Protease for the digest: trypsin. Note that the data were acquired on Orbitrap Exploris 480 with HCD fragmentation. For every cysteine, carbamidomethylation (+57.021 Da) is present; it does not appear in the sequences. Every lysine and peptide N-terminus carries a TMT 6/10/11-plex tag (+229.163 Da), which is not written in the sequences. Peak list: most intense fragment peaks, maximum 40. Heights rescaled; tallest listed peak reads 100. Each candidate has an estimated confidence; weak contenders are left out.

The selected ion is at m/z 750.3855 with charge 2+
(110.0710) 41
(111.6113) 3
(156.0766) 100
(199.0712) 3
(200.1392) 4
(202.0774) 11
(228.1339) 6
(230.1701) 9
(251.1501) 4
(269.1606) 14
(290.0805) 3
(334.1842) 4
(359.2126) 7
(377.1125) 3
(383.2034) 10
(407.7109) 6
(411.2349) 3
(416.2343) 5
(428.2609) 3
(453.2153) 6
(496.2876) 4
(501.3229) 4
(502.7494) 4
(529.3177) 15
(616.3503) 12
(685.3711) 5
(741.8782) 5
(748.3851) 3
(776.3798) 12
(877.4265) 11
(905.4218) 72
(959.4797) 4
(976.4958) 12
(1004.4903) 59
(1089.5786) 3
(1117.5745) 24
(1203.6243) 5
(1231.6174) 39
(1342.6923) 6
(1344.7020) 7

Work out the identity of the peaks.
imm. H 110.0710
y1 156.0766
int. IN-CO 200.1392
int. IN 228.1339
whole tag 230.1701
y2-H2O 251.1501
y2 269.1606
int. CE 290.0805
b1 359.2126
int. SCE 377.1125
y3 383.2034
b2 416.2343
y4 496.2876
a3 501.3229
b3 529.3177
b4 616.3503
parent-NH3++ 741.8782
a5 748.3851
b5 776.3798
a6 877.4265
b6 905.4218
a7 976.4958
b7 1004.4903
a8 1089.5786
b8 1117.5745
a9 1203.6243
b9 1231.6174
b10 1344.7020

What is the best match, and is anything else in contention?
EGISCEVINIH
Reliability: 90%